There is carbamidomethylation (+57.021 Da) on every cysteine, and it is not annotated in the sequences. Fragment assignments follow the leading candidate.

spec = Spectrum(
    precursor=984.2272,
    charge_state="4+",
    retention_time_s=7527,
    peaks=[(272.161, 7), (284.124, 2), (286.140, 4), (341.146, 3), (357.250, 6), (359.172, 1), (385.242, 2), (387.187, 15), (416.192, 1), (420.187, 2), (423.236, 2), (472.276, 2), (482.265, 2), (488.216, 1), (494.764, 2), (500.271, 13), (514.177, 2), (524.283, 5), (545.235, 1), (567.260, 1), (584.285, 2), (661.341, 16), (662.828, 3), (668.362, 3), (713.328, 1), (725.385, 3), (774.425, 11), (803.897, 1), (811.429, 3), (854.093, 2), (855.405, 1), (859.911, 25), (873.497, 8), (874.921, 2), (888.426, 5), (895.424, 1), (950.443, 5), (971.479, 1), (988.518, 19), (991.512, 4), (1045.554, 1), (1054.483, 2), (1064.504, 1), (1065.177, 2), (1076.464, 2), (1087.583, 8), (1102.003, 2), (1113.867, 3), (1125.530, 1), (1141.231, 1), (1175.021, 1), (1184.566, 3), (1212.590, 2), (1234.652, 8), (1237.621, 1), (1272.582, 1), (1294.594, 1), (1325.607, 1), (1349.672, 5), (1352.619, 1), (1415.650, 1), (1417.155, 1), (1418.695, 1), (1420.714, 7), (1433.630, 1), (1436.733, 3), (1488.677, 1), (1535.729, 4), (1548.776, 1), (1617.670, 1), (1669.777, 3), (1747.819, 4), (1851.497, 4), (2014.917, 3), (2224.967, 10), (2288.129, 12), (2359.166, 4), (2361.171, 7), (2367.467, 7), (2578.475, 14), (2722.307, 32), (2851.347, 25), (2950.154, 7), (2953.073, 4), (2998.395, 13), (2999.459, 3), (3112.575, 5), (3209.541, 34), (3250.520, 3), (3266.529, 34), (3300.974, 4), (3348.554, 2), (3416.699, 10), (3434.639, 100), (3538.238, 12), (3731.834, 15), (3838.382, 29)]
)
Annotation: b3 at 272.16, int. DPA at 284.12, int. GLD at 286.14, int. DPAG at 341.15, a4 at 357.25, int. PNF at 359.17, b4 at 385.24, int. TGLD at 387.19, int. GPNF at 416.19, y3 at 423.24, a5 at 472.28, b5-H2O at 482.27, int. PNFE at 488.22, y8²⁺ at 494.76, b5 at 500.27, int. PDDAD at 514.18, y4 at 524.28, int. PAGPNF at 584.29, y5 at 661.34, b7 at 668.36, b8 at 725.39, y6 at 774.43, y7 at 873.50, y8-NH3 at 971.48, y8 at 988.52, y9 at 1087.58, b12 at 1212.59, y10 at 1234.65, y11 at 1349.67, b27-NH3²⁺ at 1415.65, y25-H2O²⁺ at 1417.16, y12 at 1420.71, y13 at 1535.73, y15 at 1747.82, y20 at 2288.13, y21 at 2359.17, y24 at 2722.31, y25 at 2851.35, y26 at 2998.40, y28 at 3209.54, y29 at 3266.53, y31 at 3434.64
Putative peptide: ITGLDPAGPNFEYAEAPSRLSPDDADFVDVLHTFTR
Match probability: 99%
Molecular formula: C176H261N45O58
Calculated mass: 3932.8857 Da
Bonds covered: 22 of 35
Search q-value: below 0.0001
Protein: Lipoprotein lipase (Lpl, Q06000)
Residues: 179-214
Precursor neutral mass: 3932.880 Da
Order not shown by the fragments: I1-G3, P6-A7, P9-N10, Y13-E15, P17-S21, P22-D23, F34-R36

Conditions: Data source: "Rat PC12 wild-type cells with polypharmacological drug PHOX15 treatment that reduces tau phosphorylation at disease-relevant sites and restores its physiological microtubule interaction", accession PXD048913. Sample organism: Rattus norvegicus. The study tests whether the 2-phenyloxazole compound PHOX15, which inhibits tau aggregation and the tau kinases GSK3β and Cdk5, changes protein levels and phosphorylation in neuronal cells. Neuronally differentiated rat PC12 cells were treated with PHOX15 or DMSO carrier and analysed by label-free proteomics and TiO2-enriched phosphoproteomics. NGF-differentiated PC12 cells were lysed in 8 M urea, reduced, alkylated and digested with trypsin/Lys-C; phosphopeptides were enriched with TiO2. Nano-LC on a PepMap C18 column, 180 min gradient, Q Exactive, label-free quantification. The peptides come from proteins digested with trypsin. Data acquired on Q Exactive.